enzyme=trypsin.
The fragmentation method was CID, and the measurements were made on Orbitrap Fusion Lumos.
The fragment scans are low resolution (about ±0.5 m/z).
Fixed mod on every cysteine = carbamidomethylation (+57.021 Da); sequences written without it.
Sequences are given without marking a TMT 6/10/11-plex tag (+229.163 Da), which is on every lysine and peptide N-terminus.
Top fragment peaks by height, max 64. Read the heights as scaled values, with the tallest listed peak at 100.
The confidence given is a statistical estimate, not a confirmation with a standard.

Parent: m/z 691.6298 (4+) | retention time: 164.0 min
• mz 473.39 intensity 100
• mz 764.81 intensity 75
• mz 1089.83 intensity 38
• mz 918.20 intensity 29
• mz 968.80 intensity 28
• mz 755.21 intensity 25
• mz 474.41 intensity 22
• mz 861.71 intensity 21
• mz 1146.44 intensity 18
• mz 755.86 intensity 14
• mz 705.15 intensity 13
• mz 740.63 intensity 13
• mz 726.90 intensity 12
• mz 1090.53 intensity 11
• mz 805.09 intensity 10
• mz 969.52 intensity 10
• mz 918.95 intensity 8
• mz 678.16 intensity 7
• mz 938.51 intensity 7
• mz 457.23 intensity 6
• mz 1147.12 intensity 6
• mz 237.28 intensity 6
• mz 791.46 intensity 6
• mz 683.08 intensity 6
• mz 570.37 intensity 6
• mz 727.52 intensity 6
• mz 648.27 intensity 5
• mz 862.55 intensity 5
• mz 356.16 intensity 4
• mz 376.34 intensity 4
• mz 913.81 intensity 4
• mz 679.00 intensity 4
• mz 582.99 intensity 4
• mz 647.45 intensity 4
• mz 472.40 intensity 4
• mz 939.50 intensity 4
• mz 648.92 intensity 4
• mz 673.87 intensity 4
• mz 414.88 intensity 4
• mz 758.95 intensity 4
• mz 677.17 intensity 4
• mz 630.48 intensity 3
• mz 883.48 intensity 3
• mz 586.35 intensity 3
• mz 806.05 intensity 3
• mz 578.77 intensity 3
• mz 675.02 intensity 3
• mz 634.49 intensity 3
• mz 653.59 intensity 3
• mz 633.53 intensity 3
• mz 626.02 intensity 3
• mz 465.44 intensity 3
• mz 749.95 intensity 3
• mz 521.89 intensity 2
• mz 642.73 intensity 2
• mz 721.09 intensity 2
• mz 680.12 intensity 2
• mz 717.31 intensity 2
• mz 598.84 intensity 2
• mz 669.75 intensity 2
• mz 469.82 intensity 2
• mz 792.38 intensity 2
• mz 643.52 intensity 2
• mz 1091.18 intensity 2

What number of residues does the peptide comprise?
The peptide is 20 residues long.

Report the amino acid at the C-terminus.
K, lysine.

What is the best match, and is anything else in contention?
TMSIEFPEMLAEIITNQIPK (prob. 99%)

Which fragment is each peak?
{"y1": 376.34, "y2": 473.39, "y2 M+1": 474.41, "y3": 586.35, "b10++": 705.15, "b11++": 740.63, "b5": 791.46, "b5 M+1": 792.38, "b12++": 805.09, "b13++": 861.71, "b14++": 918.20, "b6": 938.51, "b6 M+1": 939.50, "b15++": 968.80, "b17++": 1089.83, "b18++": 1146.44}

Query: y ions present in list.
y1, y2 and y3.

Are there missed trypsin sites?
No.